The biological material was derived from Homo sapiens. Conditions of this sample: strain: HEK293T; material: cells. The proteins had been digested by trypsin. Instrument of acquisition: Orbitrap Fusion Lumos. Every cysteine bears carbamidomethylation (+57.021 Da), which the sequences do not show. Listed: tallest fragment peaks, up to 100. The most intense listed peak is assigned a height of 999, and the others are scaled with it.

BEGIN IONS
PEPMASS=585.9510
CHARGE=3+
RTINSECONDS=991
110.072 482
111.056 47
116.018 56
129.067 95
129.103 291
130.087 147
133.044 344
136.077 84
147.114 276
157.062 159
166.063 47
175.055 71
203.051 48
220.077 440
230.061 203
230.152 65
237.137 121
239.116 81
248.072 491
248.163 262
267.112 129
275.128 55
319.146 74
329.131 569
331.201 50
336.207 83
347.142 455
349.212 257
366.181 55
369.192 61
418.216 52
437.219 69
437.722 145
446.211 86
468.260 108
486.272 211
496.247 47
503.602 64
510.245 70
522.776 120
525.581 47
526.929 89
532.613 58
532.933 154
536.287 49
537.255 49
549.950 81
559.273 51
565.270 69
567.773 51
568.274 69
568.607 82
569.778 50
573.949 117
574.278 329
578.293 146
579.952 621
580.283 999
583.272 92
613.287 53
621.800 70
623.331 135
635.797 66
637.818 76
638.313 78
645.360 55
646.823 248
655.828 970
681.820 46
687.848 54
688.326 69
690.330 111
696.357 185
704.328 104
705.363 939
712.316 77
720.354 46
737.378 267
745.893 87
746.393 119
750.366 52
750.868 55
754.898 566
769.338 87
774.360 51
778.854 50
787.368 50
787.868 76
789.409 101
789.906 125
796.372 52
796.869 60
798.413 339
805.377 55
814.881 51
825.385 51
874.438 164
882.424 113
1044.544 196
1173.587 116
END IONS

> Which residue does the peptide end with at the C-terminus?
It is lysine (K).

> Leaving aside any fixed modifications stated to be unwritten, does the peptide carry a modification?
No modification to report.

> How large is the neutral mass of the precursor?
1754.831 Da, obtained as 3 × (m/z − 1.00728).

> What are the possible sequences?
CSVVHEGLHNHHTTK, probability 99%

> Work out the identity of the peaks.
[(110.07, "immonium H"), (129.10, "y1-H2O"), (130.09, "y1-NH3"), (133.04, "a1"), (147.11, "y1"), (220.08, "a2"), (230.06, "b2-H2O"), (230.15, "y2-H2O"), (237.14, "int. VH"), (239.12, "int. HT"), (248.07, "b2"), (248.16, "y2"), (267.11, "int. HE"), (275.13, "int. HH"), (319.15, "a3"), (329.13, "b3-H2O"), (331.20, "y3-H2O"), (336.21, "int. VVH"), (347.14, "b3"), (349.21, "y3"), (366.18, "int. VHE"), (369.19, "y6²⁺"), (418.22, "a4"), (437.22, "int. HEGL"), (437.72, "y7²⁺"), (446.21, "b4"), (468.26, "y4-H2O"), (486.27, "y4"), (503.60, "y13³⁺"), (510.25, "b9²⁺"), (522.78, "y9²⁺"), (532.61, "y14³⁺"), (578.29, "y10-H2O²⁺"), (579.95, "p-H2O³⁺"), (580.28, "p-NH3³⁺"), (583.27, "b5"), (623.33, "y5"), (635.80, "b11²⁺"), (646.82, "y11-H2O²⁺"), (655.83, "y11²⁺"), (696.36, "y12-H2O²⁺"), (704.33, "b12²⁺"), (705.36, "y12²⁺"), (712.32, "b6"), (720.35, "y6-NH3"), (737.38, "y6"), (745.89, "y13-H2O²⁺"), (746.39, "y13-H2O²⁺+i"), (754.90, "y13²⁺"), (769.34, "b7"), (789.41, "y14-H2O²⁺"), (789.91, "y14-NH3²⁺"), (796.37, "b14-H2O²⁺"), (796.87, "b14-NH3²⁺"), (798.41, "y14²⁺"), (805.38, "b14²⁺"), (874.44, "y7"), (882.42, "b8"), (1044.54, "y9"), (1173.59, "y10")]